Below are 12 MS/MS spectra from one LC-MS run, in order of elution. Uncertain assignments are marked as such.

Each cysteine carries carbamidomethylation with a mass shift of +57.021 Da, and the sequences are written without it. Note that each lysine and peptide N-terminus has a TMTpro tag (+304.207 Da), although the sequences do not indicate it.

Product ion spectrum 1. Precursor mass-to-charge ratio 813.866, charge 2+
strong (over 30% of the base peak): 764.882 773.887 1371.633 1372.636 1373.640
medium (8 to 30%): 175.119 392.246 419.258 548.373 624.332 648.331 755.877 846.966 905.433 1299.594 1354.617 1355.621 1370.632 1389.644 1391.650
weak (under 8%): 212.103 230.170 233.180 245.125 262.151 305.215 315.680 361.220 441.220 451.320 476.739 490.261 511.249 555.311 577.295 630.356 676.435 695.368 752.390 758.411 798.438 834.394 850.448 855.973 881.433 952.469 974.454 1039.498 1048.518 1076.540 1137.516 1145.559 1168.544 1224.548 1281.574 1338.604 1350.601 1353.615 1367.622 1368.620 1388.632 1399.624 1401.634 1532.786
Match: SYS(+79.97)AGEASEVSR, probability 0.90
Labelled peaks: y1+ (175.12) | y2-NH3+ (245.13) | y2+ (262.15) | cleaved tag (305.22) | y3+ (361.22) | b1+ (392.25) | y4+ (490.26) | b2+ (555.31) | y5+ (577.30) | b3-H3PO4+ (624.33) | y6+ (648.33) | b4-H3PO4+ (695.37) | b5-H3PO4+ (752.39) | prec-H3PO4++ (764.88) | y8+ (834.39) | b6-H3PO4+ (881.43) | y9+ (905.43) | b7-H3PO4+ (952.47) | y10-H3PO4+ (974.45) | b8-H3PO4+ (1039.50) | y11-H3PO4+ (1137.52) | b9-H3PO4+ (1168.54)

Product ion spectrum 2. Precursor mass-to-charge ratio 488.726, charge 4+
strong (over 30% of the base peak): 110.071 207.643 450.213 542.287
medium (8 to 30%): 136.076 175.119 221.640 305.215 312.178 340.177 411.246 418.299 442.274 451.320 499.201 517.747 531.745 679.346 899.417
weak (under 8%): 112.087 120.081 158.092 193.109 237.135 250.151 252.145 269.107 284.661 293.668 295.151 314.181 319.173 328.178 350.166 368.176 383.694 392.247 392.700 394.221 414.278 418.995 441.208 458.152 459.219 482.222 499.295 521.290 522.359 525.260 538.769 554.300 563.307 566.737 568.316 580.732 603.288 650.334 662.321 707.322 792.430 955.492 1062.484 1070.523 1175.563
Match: HGS(+79.97)SEDYLHMVHR, probability 0.70; alternatively HGSS(+79.97)EDYLHMVHR, probability 0.30
Labelled peaks, assuming the first: immonium H (110.07) | immonium R-NH3 (112.09) | immonium Y (136.08) | y1-NH3+ (158.09) | y1+ (175.12) | b1++ (221.64) | internal-VH (237.14) | b2++ (250.15) | internal-HM (269.11) | b3-H3PO4++ (284.66) | y2-NH3+ (295.15) | cleaved tag (305.22) | y2+ (312.18) | y7+++ (319.17) | b4-H3PO4++ (328.18) | y5++ (340.18) | internal-HMV (368.18) | b5-H3PO4++ (392.70) | y3-NH3+ (394.22) | y3+ (411.25) | a1+ (414.28) | b1+ (442.27) | b6-H3PO4++ (450.21) | b6++ (499.20) | b2+ (499.30) | y4-NH3+ (525.26) | b7-H3PO4++ (531.75) | y4+ (542.29) | b3-H3PO4+ (568.32) | b7++ (580.73) | y5-NH3+ (662.32) | y5+ (679.35) | y6+ (792.43) | b6-H3PO4+ (899.42) | y7+ (955.49) | b7-H3PO4+ (1062.48) | y8+ (1070.52) | b8-H3PO4+ (1175.56)

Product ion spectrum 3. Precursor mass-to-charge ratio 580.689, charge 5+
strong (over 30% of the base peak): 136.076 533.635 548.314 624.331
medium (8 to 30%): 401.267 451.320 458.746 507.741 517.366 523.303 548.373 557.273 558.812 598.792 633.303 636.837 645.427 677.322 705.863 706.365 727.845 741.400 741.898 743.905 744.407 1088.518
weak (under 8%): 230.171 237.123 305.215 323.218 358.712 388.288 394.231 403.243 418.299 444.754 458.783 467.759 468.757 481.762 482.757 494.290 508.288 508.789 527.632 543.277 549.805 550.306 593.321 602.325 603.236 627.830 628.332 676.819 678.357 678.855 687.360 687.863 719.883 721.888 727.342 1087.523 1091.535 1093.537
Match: RWS(+79.97)AEVTSSTYSDEDRPPK, probability 0.99
Labelled peaks: immonium Y (136.08) | cleaved tag (305.22) | y3++ (323.22) | b3-H3PO4++ (358.71) | b4-H3PO4++ (394.23) | y4++ (401.27) | y1+ (451.32) | y5++ (458.78) | b5++ (507.74) | b6-H3PO4++ (508.29) | b6-H3PO4++ isotope (508.79) | y6++ (523.30) | y2+ (548.37) | b6++ (557.27) | b7-H3PO4++ (558.81) | b7-H2O++ (598.79) | b8-H3PO4++ (602.33) | y8++ (624.33) | y3+ (645.43) | y9++ (705.86) | y9++ isotope (706.37)

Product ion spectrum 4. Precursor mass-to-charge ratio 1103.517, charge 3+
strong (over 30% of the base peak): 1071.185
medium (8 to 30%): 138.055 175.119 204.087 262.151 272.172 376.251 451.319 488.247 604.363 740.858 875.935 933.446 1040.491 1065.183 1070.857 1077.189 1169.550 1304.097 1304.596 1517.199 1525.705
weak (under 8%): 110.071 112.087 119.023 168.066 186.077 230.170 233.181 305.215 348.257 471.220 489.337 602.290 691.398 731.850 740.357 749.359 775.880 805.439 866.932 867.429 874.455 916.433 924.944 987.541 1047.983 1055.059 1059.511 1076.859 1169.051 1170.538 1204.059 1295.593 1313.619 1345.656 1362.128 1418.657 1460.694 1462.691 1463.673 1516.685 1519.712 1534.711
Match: ALDSNS(+79.97)LENDDLSAPGREPGHFNPESR, probability 0.90
Labelled peaks: immonium H (110.07) | immonium R-NH3 (112.09) | y1+ (175.12) | y2+ (262.15) | cleaved tag (305.22) | a1+ (348.26) | b1+ (376.25) | y4-NH3+ (471.22) | y4+ (488.25) | b2+ (489.34) | y5+ (602.29) | b3+ (604.36) | b4+ (691.40) | y13-NH3++ (731.85) | y13++ (740.36) | y13++ isotope (740.86) | y6+ (749.36) | y14++ (775.88) | b5+ (805.44) | y16-H2O++ (866.93) | y16-NH3++ (867.43) | b6-H3PO4+ (874.46) | y16++ (875.94) | y17-NH3++ (924.94) | y17++ (933.45) | b7-H3PO4+ (987.54) | y9+ (1040.49) | y19++ (1047.98) | prec-H3PO4+++ (1070.86) | prec-H3PO4+++ isotope (1071.19) | y21++ (1169.05) | y21++ isotope (1169.55) | y24-H3PO4++ (1304.10) | y24-H3PO4++ isotope (1304.60) | b10-H3PO4+ (1345.66) | b11-H3PO4+ (1460.69) | y13-NH3+ (1462.69)

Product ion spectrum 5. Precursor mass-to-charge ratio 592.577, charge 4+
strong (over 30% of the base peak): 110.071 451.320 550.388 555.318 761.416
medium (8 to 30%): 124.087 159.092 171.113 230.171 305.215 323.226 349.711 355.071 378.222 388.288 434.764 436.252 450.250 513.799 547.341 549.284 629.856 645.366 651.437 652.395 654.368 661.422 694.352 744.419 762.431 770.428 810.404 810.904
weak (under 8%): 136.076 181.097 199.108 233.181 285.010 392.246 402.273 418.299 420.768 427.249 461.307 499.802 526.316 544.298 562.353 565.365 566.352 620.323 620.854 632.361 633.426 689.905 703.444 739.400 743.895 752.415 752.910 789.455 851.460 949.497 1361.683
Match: LERPPET(+79.97)PTVDPTVK, probability 0.98
Labelled peaks: internal-PT-CO (171.11) | internal-PT-H2O (181.10) | internal-PT (199.11) | cleaved tag (305.22) | b1+ (418.30) | y1+ (451.32) | b6++ (513.80) | b2+ (547.34) | y2+ (550.39) | b7-H3PO4++ (555.32) | y3-H2O+ (633.43) | y3+ (651.44) | b9-H3PO4++ (654.37) | b9-H2O++ (694.35) | b3+ (703.44) | b11-H3PO4++ (761.42) | b11++ (810.40) | b11++ isotope (810.90)

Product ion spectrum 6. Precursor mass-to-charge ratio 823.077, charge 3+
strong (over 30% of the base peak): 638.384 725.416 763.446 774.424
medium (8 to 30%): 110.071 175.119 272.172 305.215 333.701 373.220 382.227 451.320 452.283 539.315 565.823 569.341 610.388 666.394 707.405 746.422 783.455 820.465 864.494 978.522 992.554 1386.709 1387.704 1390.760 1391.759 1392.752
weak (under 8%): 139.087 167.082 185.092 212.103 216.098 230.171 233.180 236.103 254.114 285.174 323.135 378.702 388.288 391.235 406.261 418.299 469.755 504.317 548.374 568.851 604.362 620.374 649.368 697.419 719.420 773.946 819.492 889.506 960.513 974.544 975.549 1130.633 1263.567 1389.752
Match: FSVSPSS(+79.97)PSSQQTPPPVTPR, probability 0.60; alternatively FSVSPS(+79.97)SPSSQQTPPPVTPR, probability 0.15; alternatively FSVSPSSPSS(+79.97)QQTPPPVTPR, probability 0.10; alternatively FSVSPSSPS(+79.97)SQQTPPPVTPR, probability 0.10
Labelled peaks, assuming the first: internal-SP-H2O (167.08) | y1+ (175.12) | internal-SP (185.09) | internal-SQ (216.10) | y2+ (272.17) | y5++ (285.17) | cleaved tag (305.22) | y6++ (333.70) | y3+ (373.22) | y7++ (382.23) | internal-PPPV (391.24) | b1+ (452.28) | b2+ (539.32) | y5+ (569.34) | a3+ (610.39) | b3-H2O+ (620.37) | b3+ (638.38) | y6-NH3+ (649.37) | y6+ (666.39) | a4+ (697.42) | b4-H2O+ (707.41) | b4+ (725.42) | y7-NH3+ (746.42) | y7+ (763.45) | y8+ (864.49) | y9-H2O+ (974.54) | b7-H3PO4+ (978.52) | y9+ (992.55)

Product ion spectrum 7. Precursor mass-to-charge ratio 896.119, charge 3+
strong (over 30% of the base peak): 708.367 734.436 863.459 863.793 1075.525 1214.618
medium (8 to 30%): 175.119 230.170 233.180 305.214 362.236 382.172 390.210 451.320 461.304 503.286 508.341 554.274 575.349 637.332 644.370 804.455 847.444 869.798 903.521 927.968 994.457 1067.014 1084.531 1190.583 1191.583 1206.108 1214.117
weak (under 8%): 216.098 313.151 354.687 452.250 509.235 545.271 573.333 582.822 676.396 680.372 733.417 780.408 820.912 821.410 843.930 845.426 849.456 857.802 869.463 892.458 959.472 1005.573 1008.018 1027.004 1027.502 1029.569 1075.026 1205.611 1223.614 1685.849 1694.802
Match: GVNTGAVGS(+79.97)YIYDRDPEGK, probability 0.99
Labelled peaks: cleaved tag (305.21) | b1+ (362.24) | y1+ (451.32) | b2+ (461.30) | y6++ (503.29) | y2+ (508.34) | b3+ (575.35) | b4+ (676.40) | b5+ (733.42) | y4+ (734.44) | y10++ (780.41) | b6+ (804.46) | y5+ (849.46) | prec-H3PO4+++ (863.46) | prec-H3PO4+++ isotope (863.79) | b7+ (903.52) | b15-H3PO4++ (927.97) | y6+ (1005.57) | b9-H3PO4+ (1029.57) | y12-H3PO4+ (1685.85)

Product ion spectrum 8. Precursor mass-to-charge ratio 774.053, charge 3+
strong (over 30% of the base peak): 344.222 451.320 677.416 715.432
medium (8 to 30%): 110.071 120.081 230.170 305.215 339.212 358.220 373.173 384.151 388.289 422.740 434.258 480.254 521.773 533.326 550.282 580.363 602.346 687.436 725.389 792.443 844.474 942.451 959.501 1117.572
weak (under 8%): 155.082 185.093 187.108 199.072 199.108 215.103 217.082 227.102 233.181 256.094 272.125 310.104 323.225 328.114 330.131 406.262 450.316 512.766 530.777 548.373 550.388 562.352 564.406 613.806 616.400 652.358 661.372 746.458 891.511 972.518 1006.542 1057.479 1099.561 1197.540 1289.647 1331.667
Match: EVS(+79.97)IEDTGVDVDPEK, probability 0.99
Labelled peaks: internal-VD-CO (187.11) | internal-DT-H2O (199.07) | internal-PE-CO (199.11) | internal-VD (215.10) | internal-DT (217.08) | internal-PE (227.10) | internal-GVD (272.13) | cleaved tag (305.22) | internal-DVD (330.13) | y3++ (339.21) | internal-DTGV (373.17) | a1+ (406.26) | b1+ (434.26) | y1+ (451.32) | b2+ (533.33) | y2-H2O+ (562.35) | y2+ (580.36) | b3-H3PO4+ (602.35) | y3+ (677.42) | b4-H3PO4+ (715.43) | y4+ (792.44) | b5-H3PO4+ (844.47) | y5+ (891.51) | b5+ (942.45) | b6-H3PO4+ (959.50) | y6+ (1006.54) | b6+ (1057.48) | b8-H3PO4+ (1117.57) | b8-H2O+ (1197.54) | b10-H3PO4+ (1331.67)

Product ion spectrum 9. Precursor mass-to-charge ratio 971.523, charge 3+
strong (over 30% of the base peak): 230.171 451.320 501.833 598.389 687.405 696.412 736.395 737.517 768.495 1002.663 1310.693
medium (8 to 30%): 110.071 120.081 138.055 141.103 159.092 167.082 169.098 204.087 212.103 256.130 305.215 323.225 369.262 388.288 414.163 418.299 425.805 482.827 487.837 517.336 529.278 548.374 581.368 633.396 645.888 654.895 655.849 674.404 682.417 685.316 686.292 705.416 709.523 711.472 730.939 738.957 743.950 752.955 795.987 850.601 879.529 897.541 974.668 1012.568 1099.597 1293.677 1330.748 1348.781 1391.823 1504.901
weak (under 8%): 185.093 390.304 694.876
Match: LKNS(+79.97)QETIPNSDEGIFK, probability 0.99
Labelled peaks: immonium F (120.08) | internal-PN (212.10) | cleaved tag (305.22) | a1+ (390.30) | internal-PNSD (414.16) | b1+ (418.30) | b2++ (425.81) | y1+ (451.32) | b3++ (482.83) | b4-H3PO4++ (517.34) | y2-NH3+ (581.37) | y2+ (598.39) | b6-H3PO4++ (645.89) | y9++ (655.85) | b6++ (694.88) | b7-H3PO4++ (696.41) | y3+ (711.47) | b7-H2O++ (736.40) | b8-H3PO4++ (752.96) | y4+ (768.50) | b2+ (850.60) | y5-H2O+ (879.53) | y5+ (897.54) | y6+ (1012.57) | y7+ (1099.60) | y9-NH3+ (1293.68) | y9+ (1310.69) | b7-H3PO4+ (1391.82) | b8-H3PO4+ (1504.90)

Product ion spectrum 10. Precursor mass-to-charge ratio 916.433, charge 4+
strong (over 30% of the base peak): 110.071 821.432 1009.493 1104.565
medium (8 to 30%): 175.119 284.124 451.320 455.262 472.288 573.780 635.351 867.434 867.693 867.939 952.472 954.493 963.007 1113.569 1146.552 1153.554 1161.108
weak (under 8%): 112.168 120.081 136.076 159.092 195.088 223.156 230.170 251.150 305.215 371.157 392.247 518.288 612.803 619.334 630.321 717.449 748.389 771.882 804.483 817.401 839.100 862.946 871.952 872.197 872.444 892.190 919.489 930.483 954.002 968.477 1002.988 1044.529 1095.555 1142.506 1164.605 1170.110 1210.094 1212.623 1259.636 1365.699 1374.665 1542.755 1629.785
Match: SGS(+79.97)TES(+79.97)LNPRPQTTISPADLHGMWYPTVR, probability 0.65; alternatively SGST(+79.97)ES(+79.97)LNPRPQTTISPADLHGMWYPTVR, probability 0.05; alternatively SGS(+79.97)TESLNPRPQTTIS(+79.97)PADLHGMWYPTVR, probability 0.05
Labelled peaks, assuming the first: immonium H (110.07) | immonium Y (136.08) | immonium W (159.09) | y1+ (175.12) | internal-HG (195.09) | internal-LH-CO (223.16) | internal-LH (251.15) | internal-PAD (284.12) | cleaved tag (305.22) | internal-SPAD (371.16) | b1+ (392.25) | y4-NH3+ (455.26) | y4+ (472.29) | b3-H3PO4+ (518.29) | y9++ (573.78) | b4-H3PO4+ (619.33) | y10++ (630.32) | y5+ (635.35) | y13++ (771.88) | y6+ (821.43) | y7+ (952.47) | b15-H3PO4++ (968.48) | y8+ (1009.49) | b8-H3PO4+ (1142.51) | y9+ (1146.55) | b19-H3PO4++ (1153.55) | b20-H3PO4++ (1210.09) | y10+ (1259.64) | y11+ (1374.67) | y13+ (1542.76) | y14+ (1629.79)

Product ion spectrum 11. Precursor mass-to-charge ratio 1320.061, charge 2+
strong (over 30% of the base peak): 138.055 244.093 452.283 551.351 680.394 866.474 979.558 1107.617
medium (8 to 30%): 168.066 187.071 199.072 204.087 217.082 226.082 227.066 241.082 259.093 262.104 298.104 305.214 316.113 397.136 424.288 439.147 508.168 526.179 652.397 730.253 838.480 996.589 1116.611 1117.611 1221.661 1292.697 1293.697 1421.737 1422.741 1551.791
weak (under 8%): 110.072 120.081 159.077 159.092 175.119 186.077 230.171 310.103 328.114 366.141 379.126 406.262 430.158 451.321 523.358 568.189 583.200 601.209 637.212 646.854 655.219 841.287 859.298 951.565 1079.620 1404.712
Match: FVEWLQNAEEES(+79.97)ESEGEEN, probability 0.60; alternatively FVEWLQNAEEESES(+79.97)EGEEN, probability 0.40
Labelled peaks, assuming the first: immonium F (120.08) | internal-EG-CO (159.08) | immonium W (159.09) | internal-EG (187.07) | internal-ES-H2O (199.07) | internal-ES (217.08) | internal-EE-H2O (241.08) | y2-H2O+ (244.09) | internal-EE (259.09) | y2+ (262.10) | internal-EGE-H2O (298.10) | cleaved tag (305.21) | internal-EGE (316.11) | a1+ (424.29) | y4-H2O+ (430.16) | b1+ (452.28) | a2+ (523.36) | b2+ (551.35) | a3+ (652.40) | b3+ (680.39) | a4+ (838.48) | b4+ (866.47) | a5+ (951.57) | b5+ (979.56) | a6+ (1079.62) | b6+ (1107.62) | b7+ (1221.66) | b8+ (1292.70) | b8+ isotope (1293.70) | b9-NH3+ (1404.71) | b9+ (1421.74) | b9+ isotope (1422.74)

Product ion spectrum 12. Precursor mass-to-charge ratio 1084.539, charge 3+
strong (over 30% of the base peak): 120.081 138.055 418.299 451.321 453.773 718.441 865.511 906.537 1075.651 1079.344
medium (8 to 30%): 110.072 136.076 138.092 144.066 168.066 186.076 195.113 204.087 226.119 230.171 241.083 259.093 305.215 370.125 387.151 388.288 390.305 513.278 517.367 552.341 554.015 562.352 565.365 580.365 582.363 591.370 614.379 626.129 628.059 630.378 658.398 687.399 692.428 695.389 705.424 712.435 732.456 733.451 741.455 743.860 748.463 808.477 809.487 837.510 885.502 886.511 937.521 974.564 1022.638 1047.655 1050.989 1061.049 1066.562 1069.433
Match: LVGSGFPLPSS(+79.97)DLDDSLTEEIDEK, probability 0.25; alternatively LVGSGFPLPSSDLDDS(+79.97)LTEEIDEK, probability 0.25; alternatively LVGSGFPLPS(+79.97)SDLDDSLTEEIDEK, probability 0.20; alternatively LVGSGFPLPSSDLDDSLT(+79.97)EEIDEK, probability 0.15
Labelled peaks, assuming the first: immonium F (120.08) | cleaved tag (305.22) | a1+ (390.31) | b1+ (418.30) | y1+ (451.32) | b2+ (517.37) | y2-H2O+ (562.35) | y2+ (580.37) | y3+ (695.39) | b5+ (718.44) | y4+ (808.48) | b6+ (865.51) | y5+ (937.52) | a8+ (1047.66) | y6+ (1066.56) | b8+ (1075.65)

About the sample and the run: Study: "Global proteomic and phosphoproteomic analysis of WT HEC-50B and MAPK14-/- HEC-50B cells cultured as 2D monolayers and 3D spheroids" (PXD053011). Sample: Homo sapiens. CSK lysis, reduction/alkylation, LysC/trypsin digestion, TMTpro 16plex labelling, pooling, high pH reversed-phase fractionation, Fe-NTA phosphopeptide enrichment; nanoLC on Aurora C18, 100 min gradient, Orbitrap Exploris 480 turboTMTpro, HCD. Sample conditions: strain: HEC-50B; material: cells; time: 12 days culture; extract: phosphopeptides (Fe-NTA enrichment); mixed conditions: wild type and MAPK14 knockout, 2D monolayer and 3D spheroid; fraction: 3. Proteins were digested with trypsin. Precursors were fragmented using HCD; instrument: Orbitrap Exploris 480.